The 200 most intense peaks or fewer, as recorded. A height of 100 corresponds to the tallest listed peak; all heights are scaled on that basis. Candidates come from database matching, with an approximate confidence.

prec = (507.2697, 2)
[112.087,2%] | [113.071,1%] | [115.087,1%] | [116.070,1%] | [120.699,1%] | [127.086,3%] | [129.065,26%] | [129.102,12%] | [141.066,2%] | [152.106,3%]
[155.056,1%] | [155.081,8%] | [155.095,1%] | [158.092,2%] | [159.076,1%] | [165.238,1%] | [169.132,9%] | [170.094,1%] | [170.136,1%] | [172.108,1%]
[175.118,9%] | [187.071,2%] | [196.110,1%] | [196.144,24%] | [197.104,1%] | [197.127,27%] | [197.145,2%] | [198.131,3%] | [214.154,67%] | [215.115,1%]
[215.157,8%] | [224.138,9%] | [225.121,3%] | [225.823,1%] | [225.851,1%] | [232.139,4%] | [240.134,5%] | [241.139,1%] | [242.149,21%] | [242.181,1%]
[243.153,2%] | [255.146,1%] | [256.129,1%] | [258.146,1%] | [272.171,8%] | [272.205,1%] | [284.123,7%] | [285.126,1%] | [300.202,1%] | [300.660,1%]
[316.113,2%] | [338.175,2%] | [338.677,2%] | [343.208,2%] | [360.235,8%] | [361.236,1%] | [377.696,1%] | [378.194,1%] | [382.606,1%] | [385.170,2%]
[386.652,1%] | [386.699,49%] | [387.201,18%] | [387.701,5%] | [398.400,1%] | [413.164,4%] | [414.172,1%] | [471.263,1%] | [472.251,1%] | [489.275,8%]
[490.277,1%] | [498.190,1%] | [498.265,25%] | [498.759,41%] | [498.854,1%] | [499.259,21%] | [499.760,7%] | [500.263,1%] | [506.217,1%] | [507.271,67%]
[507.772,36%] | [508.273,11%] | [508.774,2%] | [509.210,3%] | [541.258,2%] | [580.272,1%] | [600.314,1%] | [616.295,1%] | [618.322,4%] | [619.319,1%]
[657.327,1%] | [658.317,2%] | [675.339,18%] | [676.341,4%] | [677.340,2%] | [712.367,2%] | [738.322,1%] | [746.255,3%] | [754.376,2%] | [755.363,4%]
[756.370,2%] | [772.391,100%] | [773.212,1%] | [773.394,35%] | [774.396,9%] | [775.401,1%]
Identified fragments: y1 +R (175.118); y2 +G (232.139); y3 +K (360.235); y4 +E (489.275); y5 +E (618.322); y6 +G (675.339); y6++ (338.175); y7 +P (772.391); y7++ (386.699); b2 +QI (242.149); y1-NH3 (158.092); y2-NH3 (215.115); y3-NH3 (343.208); y4-H2O (471.263); y4-NH3 (472.251); y5-H2O++ (300.660); y6-H2O (657.327); y6-NH3 (658.317); y7-H2O (754.376); y7-NH3 (755.363); y7-H2O++ (377.696); b2-H2O (224.138); b2-NH3 (225.121); a2 (214.154); p-H2O++ (498.265); p-NH3++ (498.759); p++ (507.271); int PG-CO (127.086); int PG (155.081); int GE-CO (159.076); int GE (187.071); int EK-H2O (240.134); int EK (258.146); int PGE (284.123); int GEE (316.113); int PGEE (413.164); int PGEEK (541.258); imm. R-NH3 (112.087); a2 isotope (215.157); int EK-H2O isotope (241.139); b2 isotope (243.153); int PGE isotope (285.126); y6++ isotope (338.677); y3 isotope (361.236); y7-H2O++ isotope (378.194); y7++ isotope (387.201); y7++ 2nd isotope (387.701); y4 isotope (490.277); p-NH3++ isotope (499.259); p-NH3++ 2nd isotope (499.760); p-NH3++ 3rd isotope (500.263); p++ isotope (507.772); p++ 2nd isotope (508.273); p++ 3rd isotope (508.774); y6 isotope (676.341); y6 2nd isotope (677.340); y7-NH3 isotope (756.370); y7 isotope (773.394); y7 2nd isotope (774.396); y7 3rd isotope (775.401)
Proposed peptide: QIPGEEKGR
Certainty: 99%
Theoretical neutral mass: 1012.5302 Da
Cleavages seen: 7 of 8
Protein: Bromodomain-containing protein 7 (BRD7, Q9NPI1)
Residues: 72-80
Precursor neutral mass: 1012.525 Da

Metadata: The sample originates from Homo sapiens. Sample conditions: strain: Expi293F; material: purified recombinant PBAF complex bound to acetylated nucleosome; treatment: DSS cross-linking with ADP-BeF3. The proteins were cleaved with trypsin. Spectra from Q Exactive, fragmentation method HCD.